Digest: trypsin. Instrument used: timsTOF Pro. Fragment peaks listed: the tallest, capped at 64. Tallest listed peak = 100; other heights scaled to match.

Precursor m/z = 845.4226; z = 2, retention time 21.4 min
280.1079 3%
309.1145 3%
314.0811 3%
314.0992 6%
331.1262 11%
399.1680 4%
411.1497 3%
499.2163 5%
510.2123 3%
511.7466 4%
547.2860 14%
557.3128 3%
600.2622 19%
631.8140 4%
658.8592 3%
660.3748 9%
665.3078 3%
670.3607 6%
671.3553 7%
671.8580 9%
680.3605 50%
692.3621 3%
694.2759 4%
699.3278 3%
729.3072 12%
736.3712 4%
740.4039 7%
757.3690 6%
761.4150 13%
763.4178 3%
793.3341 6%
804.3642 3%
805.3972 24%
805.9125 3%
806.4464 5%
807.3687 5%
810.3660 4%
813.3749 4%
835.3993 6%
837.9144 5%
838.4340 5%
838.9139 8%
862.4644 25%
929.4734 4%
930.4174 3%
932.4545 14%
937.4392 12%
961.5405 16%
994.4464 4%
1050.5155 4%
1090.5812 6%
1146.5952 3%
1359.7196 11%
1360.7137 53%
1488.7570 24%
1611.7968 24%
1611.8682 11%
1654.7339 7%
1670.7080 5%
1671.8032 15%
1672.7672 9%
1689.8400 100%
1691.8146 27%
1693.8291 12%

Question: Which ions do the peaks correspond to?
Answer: 547.2860 -> y5 | 660.3748 -> y6 +L | 761.4150 -> y7 +T | 862.4644 -> y8 +T | 961.5405 -> y9 +V | 1090.5812 -> y10 +E | 1359.7196 -> y13 +PAT | 680.3605 -> y13++ | 1488.7570 -> y14 +E | 331.1262 -> b3 +SNE | 499.2163 -> b5 +PA | 600.2622 -> b6 +T | 729.3072 -> b7 +E | 671.3553 -> y13-H2O++ | 736.3712 -> y14-NH3++ | 314.0992 -> b3-NH3 | 411.1497 -> b4-NH3 | 810.3660 -> b8-H2O | 1689.8400 -> precursor | 671.8580 -> y13-H2O++ M+1

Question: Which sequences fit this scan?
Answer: SNEPATEVTTLDSGLR
Match confidence: 0.99

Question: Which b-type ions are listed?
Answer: b3, b5, b6 and b7.

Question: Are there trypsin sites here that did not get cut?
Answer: Missed sites: 0.